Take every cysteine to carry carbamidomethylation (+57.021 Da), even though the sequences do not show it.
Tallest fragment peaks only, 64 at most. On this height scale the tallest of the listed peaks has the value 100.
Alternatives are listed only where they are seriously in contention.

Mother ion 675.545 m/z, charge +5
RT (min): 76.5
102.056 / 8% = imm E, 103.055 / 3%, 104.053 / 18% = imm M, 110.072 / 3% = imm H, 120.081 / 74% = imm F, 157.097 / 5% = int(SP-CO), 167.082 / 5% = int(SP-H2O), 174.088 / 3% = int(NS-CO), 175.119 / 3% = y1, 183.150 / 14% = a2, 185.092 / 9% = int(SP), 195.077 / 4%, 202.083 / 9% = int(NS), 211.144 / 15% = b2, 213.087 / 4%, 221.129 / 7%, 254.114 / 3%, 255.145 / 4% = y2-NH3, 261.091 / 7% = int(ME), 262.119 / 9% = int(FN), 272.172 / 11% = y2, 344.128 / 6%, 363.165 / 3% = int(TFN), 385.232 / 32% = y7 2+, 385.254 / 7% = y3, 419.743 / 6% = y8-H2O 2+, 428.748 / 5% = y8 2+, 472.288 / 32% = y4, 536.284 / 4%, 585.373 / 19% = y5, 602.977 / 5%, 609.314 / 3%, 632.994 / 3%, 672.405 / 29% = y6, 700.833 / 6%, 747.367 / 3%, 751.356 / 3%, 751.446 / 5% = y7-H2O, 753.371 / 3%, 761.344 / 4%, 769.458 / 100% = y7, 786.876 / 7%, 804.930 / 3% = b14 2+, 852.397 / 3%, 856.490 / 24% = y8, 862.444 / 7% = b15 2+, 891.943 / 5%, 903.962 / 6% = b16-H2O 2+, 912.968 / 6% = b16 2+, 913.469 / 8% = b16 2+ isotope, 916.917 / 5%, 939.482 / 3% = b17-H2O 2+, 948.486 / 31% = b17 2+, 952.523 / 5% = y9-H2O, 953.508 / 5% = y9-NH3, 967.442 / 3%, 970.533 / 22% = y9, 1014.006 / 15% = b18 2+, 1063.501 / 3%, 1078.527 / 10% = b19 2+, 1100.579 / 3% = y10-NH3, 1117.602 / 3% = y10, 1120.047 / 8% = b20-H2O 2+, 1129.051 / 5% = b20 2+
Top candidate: IPLPPHLCRPMPAQDTAMETFNSPSLSLPR
Estimated confidence: near certain
Modifications: only the fixed ones | Formula: C148H237N41O43S3 | Calculated monoisotopic mass: 3372.6781 Da | Matched intensity: 87% | Species: Homo sapiens | Precursor neutral mass: 3372.689 Da

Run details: Taxonomy: Homo sapiens. The sample: strain: U2OS; material: cells; method: Q Exactive HF. Proteolytic enzyme: trypsin. Fragmentation was done with HCD.